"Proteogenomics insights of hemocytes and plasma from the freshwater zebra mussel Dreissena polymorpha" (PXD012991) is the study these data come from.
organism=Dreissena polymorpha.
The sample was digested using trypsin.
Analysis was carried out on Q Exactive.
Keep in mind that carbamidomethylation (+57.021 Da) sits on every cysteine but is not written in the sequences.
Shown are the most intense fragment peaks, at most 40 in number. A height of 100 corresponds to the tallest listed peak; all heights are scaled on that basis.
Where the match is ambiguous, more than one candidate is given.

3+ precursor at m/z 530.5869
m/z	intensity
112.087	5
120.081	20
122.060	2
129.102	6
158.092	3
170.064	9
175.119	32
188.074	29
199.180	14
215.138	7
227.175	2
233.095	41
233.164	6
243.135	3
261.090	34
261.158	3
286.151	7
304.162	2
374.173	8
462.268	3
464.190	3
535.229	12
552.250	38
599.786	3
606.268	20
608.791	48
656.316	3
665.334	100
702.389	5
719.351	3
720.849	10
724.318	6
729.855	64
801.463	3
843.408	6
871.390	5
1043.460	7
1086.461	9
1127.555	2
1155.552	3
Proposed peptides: not identified
Precursor neutral mass: 1588.739 Da